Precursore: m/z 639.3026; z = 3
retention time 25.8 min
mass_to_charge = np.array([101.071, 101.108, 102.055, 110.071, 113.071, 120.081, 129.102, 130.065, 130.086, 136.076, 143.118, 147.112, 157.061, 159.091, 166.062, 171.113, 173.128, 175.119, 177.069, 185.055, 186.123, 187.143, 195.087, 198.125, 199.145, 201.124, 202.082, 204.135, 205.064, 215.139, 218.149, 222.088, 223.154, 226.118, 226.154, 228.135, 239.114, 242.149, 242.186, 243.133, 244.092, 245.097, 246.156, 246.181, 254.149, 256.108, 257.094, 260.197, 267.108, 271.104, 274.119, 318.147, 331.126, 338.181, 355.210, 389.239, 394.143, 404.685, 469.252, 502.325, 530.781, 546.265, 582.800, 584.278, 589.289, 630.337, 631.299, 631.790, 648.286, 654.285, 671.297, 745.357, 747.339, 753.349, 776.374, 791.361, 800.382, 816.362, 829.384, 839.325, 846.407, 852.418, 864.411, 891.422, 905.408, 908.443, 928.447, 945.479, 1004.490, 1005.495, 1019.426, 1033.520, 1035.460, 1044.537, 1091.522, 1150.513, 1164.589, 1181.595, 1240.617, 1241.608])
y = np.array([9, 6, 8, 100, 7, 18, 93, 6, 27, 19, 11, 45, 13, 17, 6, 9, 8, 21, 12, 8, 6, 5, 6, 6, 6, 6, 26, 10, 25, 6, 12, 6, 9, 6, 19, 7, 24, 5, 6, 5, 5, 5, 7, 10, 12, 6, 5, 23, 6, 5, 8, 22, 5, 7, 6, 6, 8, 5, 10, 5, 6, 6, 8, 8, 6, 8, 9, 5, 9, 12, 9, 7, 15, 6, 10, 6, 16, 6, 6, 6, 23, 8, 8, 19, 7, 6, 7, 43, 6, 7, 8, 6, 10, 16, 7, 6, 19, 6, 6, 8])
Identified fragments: {"y_1 +K": 147.11, "y_2 +A": 218.15, "y_3 +H": 355.21, "y_4 +N": 469.25, "y_5 +D": 584.28, "y_6 +Y": 747.34, "y_7 +V": 846.41, "y_8 +V": 945.48, "y_9 +V": 1044.54, "y_10 +H": 1181.60, "b_2 +M(ox)G": 205.06, "b_3 +I": 318.15, "y_1-H2O": 129.10, "y_1-NH3": 130.09, "y_2-NH3": 201.12, "y_3-NH3": 338.18, "y_7-NH3": 829.38, "y_8-NH3": 928.45, "y_10-NH3": 1164.59, "y_14-NH3 2+": 791.36, "b_3-CH4SO": 254.15, "b_7-CH4SO": 671.30, "a_2": 177.07, "int NDT": 331.13, "K immonium": 101.11, "H immonium": 110.07, "Y immonium": 136.08}
Hits: {"M(ox)GISNDTHVVVYDNHAK": "near certain, 99%"}
Elemental formula: C81H126N24O28S
Theoretical neutral mass: 1914.8894 Da
Mass error: -1.8 ppm
Matched intensity: 47%
Bonds covered: 12 of 16
Protein match: Thiosulfate/3-mercaptopyruvate sulfurtransferase (A0A6C0SMR9)
Protein positions: 82-98
Observed mass: 1914.886 Da

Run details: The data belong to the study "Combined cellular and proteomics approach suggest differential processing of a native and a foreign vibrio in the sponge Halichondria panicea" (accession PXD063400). Sample origin: Halichondria panicea. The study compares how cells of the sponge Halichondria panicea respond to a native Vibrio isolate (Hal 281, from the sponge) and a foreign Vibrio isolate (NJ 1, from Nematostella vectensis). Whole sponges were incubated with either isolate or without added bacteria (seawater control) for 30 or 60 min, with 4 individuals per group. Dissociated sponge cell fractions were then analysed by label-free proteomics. Enzyme: trypsin. MS instrument: Q Exactive Plus | fragmentation: HCD.